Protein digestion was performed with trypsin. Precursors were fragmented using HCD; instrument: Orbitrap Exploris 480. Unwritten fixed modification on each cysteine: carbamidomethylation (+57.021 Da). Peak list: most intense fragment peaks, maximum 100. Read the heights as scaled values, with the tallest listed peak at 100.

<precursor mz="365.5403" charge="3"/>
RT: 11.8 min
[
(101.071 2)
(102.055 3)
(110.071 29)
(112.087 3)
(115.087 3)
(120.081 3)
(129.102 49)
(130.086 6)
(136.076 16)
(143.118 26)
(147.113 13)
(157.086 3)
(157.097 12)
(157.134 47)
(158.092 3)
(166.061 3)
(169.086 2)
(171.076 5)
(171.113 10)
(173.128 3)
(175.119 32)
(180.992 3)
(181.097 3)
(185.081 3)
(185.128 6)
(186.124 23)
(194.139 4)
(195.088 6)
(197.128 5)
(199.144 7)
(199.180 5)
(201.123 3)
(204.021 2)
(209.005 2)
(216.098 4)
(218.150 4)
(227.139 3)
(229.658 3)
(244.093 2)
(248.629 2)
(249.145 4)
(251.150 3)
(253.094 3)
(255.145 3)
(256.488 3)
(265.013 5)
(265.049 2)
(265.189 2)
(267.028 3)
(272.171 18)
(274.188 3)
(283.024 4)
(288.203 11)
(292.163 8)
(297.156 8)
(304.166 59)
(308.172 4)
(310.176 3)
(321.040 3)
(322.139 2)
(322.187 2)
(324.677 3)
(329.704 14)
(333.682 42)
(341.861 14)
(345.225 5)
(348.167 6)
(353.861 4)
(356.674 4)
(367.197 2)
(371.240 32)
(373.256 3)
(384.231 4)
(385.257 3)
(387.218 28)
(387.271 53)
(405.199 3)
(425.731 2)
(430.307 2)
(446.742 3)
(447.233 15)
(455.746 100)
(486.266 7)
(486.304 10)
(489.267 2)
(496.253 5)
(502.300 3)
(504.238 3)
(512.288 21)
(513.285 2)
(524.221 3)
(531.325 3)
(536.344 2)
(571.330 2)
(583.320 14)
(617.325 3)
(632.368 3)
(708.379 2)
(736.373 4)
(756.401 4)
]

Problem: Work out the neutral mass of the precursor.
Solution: The expression (m/z − 1.00728) × 3 evaluates to 1093.599 Da.

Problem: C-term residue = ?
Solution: Arginine, R.

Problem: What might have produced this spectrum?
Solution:
#1 ALHDRDVIR, 0.99

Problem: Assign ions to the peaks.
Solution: 455.75 [y7++], 304.17 [y7+++], 387.27 [y3], 157.13 [a2], 175.12 [y1], 110.07 [imm H], 387.22 [y6++], 512.29 [y8++], 447.23 [y7-NH3++], 341.86 [y8+++], 329.70 [y5++], 288.20 [y2], 185.13 [b2], 756.40 [y6-NH3], 194.14 [y3++], 502.30 [y4], 158.09 [y1-NH3], 524.22 [int(HDRD)], 251.15 [int(LH)], 253.09 [int(HD)], 112.09 [imm R-NH3], 446.74 [y7-H2O++], 322.19 [b3]